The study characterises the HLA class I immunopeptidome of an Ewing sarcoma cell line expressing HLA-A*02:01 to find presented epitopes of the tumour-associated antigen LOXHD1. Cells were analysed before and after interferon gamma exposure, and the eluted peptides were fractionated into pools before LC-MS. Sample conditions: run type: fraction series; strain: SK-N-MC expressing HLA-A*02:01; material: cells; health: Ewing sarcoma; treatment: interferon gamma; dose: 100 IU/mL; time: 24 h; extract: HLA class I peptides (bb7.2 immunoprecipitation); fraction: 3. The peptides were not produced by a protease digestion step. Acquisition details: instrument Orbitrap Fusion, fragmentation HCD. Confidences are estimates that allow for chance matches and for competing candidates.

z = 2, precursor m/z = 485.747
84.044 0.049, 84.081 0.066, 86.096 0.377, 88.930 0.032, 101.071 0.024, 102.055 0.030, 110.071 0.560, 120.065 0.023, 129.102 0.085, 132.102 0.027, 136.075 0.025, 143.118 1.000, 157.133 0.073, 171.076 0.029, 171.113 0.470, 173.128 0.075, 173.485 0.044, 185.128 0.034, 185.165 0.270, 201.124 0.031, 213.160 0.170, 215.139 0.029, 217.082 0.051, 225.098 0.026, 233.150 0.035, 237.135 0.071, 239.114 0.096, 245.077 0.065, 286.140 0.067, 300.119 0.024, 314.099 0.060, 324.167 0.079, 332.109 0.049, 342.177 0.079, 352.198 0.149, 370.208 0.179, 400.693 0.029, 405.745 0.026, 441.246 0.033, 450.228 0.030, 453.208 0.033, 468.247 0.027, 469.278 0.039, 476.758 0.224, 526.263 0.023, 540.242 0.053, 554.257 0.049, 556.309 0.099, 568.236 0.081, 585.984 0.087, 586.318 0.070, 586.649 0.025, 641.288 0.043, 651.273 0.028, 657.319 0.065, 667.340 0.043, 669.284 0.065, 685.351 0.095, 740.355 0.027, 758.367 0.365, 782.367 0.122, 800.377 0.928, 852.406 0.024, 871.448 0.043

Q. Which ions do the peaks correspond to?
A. a2 = 143.12, y7 = 800.38, imm(H) = 110.07, b2 = 171.11, imm(L/I) = 86.10, y3 = 370.21, y3-18 = 352.20, y7-18 = 782.37, y5 = 556.31, HT internal = 239.11, y6 = 685.35, SVH internal = 324.17, VH internal = 237.14, b3 = 286.14, DE internal = 245.08, DES-18 internal = 314.10, ES internal = 217.08, imm(E-18) = 84.04, DES internal = 332.11, y6-18 = 667.34, y4 = 469.28, y2 = 233.15, ESVH internal = 453.21, y8^2 = 450.23, imm(E) = 102.06, y7^2 = 400.69, y2-18 = 215.14, y1 = 132.10

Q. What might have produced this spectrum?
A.
* AVDESVHTL, probability 0.99
Probably co-isolated: VLTSEVHSV, charge 2, m/z 485.76; its peaks: b2 = 213.16, y3 = 342.18, y4 = 441.25, y6 = 657.32, y7 = 758.37, y8 = 871.45